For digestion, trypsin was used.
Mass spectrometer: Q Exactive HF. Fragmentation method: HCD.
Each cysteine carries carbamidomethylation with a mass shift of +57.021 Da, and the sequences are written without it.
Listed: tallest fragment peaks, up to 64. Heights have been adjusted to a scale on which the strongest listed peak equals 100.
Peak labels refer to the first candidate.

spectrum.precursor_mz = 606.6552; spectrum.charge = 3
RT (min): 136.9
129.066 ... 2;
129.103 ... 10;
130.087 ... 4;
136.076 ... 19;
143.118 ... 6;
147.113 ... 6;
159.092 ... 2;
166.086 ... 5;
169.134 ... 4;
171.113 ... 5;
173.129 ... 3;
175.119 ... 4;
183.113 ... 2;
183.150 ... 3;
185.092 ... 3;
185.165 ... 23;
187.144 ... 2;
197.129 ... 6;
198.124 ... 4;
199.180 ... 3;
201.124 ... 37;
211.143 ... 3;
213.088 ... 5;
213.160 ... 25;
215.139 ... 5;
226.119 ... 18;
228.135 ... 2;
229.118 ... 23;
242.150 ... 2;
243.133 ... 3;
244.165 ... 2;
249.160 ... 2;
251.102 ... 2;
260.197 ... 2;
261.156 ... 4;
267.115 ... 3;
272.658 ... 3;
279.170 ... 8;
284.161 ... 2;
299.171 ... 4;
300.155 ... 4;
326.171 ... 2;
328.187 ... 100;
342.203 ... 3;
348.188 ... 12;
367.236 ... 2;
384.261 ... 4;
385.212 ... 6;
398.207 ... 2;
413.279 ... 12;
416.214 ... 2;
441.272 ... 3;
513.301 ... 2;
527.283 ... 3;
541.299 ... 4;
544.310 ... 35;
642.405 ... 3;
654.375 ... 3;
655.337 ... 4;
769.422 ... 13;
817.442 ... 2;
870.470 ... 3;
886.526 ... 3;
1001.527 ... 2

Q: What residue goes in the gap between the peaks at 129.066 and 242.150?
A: The gap equals 113.084 and corresponds to leucine or isoleucine (L/I), which has a residue mass of 113.084.

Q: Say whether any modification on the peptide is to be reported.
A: No, there is none to report.

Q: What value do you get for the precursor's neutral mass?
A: 1816.944 Da, calculated as (m/z − 1.00728) × 3.

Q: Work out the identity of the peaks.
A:
y1: 147.113
y2: 261.156
y3: 348.188
y5: 544.310
y5 2+: 272.658
y7: 769.422
y7 2+: 385.212
y8: 870.470
b2: 129.066
b3: 242.150
b4: 299.171
b6: 541.299
b8: 817.442
y1-H2O: 129.103
y1-NH3: 130.087
y3-NH3 2+: 166.086
y5-NH3: 527.283
y6-NH3: 655.337
a6: 513.301
int GLG: 228.135
int PVS: 284.161
int GIE: 300.155
int PVSN: 398.207
immonium Y: 136.076

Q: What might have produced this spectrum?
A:
  AGLGIEIYMTPQPVSNK [0.99]

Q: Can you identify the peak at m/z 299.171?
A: Peak m/z 299.171 -> b4: the first 4 residues (AGLG), charge 1+.